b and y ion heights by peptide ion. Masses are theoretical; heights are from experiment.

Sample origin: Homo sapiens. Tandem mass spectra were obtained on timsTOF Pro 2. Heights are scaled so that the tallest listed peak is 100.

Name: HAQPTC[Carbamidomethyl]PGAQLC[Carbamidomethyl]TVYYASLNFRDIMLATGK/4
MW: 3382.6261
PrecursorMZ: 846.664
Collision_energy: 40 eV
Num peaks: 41
305.182 37 y3
337.162 18 b3
348.150 32 b6(2+)
376.219 19 y4
396.677 27 b7(2+)
425.187 26 b8(2+)
434.215 30 b4
460.706 35 b9(2+)
489.303 22 y5
524.735 38 b10(2+)
535.262 18 b5
581.277 19 b11(2+)
620.344 24 y6
633.337 19 y11(2+)
661.292 16 b12(2+)
689.879 37 y12(2+)
695.293 100 b6
711.816 23 b13(2+)
733.395 32 y13(2+)
733.428 30 y7
761.350 3 b14(2+)
768.914 29 y14(2+)
792.346 25 b7
842.882 27 b15(2+)
848.455 34 y8
849.367 15 b8
850.445 47 y15(2+)
920.404 36 b9
924.414 28 b16(2+)
931.977 50 y16(2+)
981.511 44 y17(2+)
1004.556 3 y9
1032.035 25 y18(2+)
1048.463 34 b10
1112.050 16 y19(2+)
1161.547 24 b11
1168.593 46 y20(2+)
1232.622 30 y21(2+)
1265.667 20 y11
1268.597 23 b22(2+)
1588.272 3 y28(2+)

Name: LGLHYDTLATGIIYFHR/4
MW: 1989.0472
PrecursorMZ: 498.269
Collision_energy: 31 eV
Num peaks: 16
312.178 46 y2
421.256 24 b4
459.246 64 y3
503.777 49 y8(2+)
539.296 22 y9(2+)
584.319 25 b5
622.310 100 y4
699.346 24 b6
735.394 100 y5
800.394 50 b7
848.478 17 y6
905.499 25 y7
910.478 18 y15(2+)
913.478 40 b8
984.515 35 b9
1077.584 28 y9

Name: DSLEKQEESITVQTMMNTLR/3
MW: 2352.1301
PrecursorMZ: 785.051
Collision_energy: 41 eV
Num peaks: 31
288.203 22 y2
389.251 16 y3
445.193 23 b4
480.219 23 b8(2+)
497.744 15 y8(2+)
503.294 58 y4
523.735 24 b9(2+)
573.288 10 b5
580.278 22 b10(2+)
630.801 16 b11(2+)
634.334 90 y5
680.336 6 b12(2+)
701.346 16 b6
744.365 6 b13(2+)
762.381 16 y13(2+)
765.375 29 y6
794.889 32 b14(2+)
830.389 12 b7
866.422 100 y7
954.979 13 y16(2+)
959.432 21 b8
994.481 60 y8
1019.501 27 y17(2+)
1033.474 17 b18(2+)
1046.464 17 b9
1093.549 13 y9
1159.548 16 b10
1194.597 13 y10
1260.595 18 b11
1359.664 19 b12
1487.722 2 b13

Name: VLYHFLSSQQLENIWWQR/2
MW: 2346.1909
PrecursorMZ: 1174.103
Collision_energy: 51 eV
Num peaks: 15
303.178 35 y2
489.257 18 y3
513.282 100 b4
660.350 24 b5
675.336 60 y4
860.466 37 b7
902.463 24 y6
947.499 19 b8
1031.506 37 y7
1075.557 61 b9
1144.590 29 y8
1203.616 35 b10
1316.700 8 b11
1445.742 17 b12
1672.869 25 b14

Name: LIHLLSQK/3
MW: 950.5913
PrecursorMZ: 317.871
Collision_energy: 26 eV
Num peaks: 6
362.203 61 y3
363.219 75 y6(2+)
364.234 100 b3
477.318 59 b4
588.372 37 y5
725.430 36 y6

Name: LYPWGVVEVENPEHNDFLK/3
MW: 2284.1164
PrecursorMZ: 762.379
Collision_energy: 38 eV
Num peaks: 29
260.197 2 y2
277.155 78 b2
407.265 47 y3
451.722 30 y7(2+)
500.248 77 y8(2+)
522.292 20 y4
557.270 21 y9(2+)
617.308 27 b5
621.791 27 y10(2+)
636.335 16 y5
671.325 77 y11(2+)
716.377 24 b6
735.847 6 y12(2+)
773.394 99 y6
785.381 64 y13(2+)
834.915 24 y14(2+)
863.426 49 y15(2+)
902.437 34 y7
944.488 6 b8
956.465 58 y16(2+)
999.489 100 y8
1004.992 95 y17(2+)
1013.471 18 b17(2+)
1086.523 18 y18(2+)
1113.532 21 y9
1242.575 27 y10
1341.643 16 y11
1470.686 35 y12
1569.754 3 y13

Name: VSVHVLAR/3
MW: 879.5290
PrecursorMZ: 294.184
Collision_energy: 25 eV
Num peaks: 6
298.187 68 y5(2+)
359.240 29 y3
423.235 48 b4
458.309 100 y4
595.367 32 y5
694.436 18 y6

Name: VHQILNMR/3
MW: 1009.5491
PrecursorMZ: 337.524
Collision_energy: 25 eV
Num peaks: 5
237.135 78 b2
365.193 100 b3
420.202 37 y3
478.277 80 b4
533.286 48 y4

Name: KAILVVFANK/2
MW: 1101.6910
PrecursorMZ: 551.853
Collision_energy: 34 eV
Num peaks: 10
332.193 43 y3
426.307 14 b4
479.261 18 y4
578.330 26 y5
624.444 100 b6
677.398 24 y6
790.482 46 y7
842.550 26 b8
903.566 33 y8
974.603 32 y9

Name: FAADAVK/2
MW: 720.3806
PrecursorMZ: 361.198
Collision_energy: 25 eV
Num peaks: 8
219.113 18 b2
290.150 14 b3
317.218 17 y3
405.177 6 b4
432.245 11 y4
476.214 15 b5
503.282 23 y5
574.320 100 y6

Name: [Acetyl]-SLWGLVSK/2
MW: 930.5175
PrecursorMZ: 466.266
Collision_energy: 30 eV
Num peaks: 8
234.145 51 y2
333.213 77 y3
429.213 37 b3
446.297 36 y4
486.235 43 b4
503.319 98 y5
689.398 100 y6
802.482 30 y7

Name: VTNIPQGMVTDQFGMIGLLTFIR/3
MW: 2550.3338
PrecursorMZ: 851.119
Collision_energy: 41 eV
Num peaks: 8
315.166 22 b3
536.319 100 y4
649.403 45 y5
653.362 44 b6
762.487 45 y6
819.509 77 y7
1062.553 52 y19(2+)
1267.723 62 y11